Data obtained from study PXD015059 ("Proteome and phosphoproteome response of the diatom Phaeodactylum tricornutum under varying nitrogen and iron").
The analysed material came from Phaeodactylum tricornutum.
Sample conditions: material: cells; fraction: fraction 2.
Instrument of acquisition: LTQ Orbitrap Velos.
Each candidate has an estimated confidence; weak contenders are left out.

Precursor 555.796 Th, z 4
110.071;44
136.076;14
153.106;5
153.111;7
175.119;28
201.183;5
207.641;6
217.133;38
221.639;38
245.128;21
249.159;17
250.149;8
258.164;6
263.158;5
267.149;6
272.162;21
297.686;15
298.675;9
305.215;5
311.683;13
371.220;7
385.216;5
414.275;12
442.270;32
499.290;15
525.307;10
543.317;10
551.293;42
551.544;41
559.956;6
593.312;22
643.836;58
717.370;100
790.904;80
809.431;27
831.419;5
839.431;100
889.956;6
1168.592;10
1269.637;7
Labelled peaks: 175.119 y1 +R, 809.431 y6, 593.312 y9(2+) +GYR, 643.836 y10(2+) +T, 717.370 y11(2+) +F, 790.904 y12(2+) +F, 839.431 y13(2+) +P, 559.956 y13(3+), 889.956 y14(2+) +T, 442.270 b1 +(itraq8)-H, 221.639 b1(2+), 543.317 b2 +T, 272.162 b2(2+), 1168.592 y9-NH3, 1269.637 y10-NH3, 525.307 b2-H2O, 263.158 b2-H2O(2+), 311.683 b3-H2O(2+), 385.216 b4-H2O(2+), 414.275 a1, 551.293 parent-H2O(4+), 551.544 parent-NH3(4+), 217.133 internal-PF-CO, 245.128 internal-PF, 110.071 Imm-H, 136.076 Imm-Y, 305.215 intact tag
Proposed peptide: (itraq8)-HTPFFTGYRPQFYVR - 0.99
Modifications: an iTRAQ 8-plex tag on the N-terminus; Chemical formula: C100[13C]7H150N27[15N]O24; Matched intensity: 88%; Precursor neutral mass: 2219.155 Da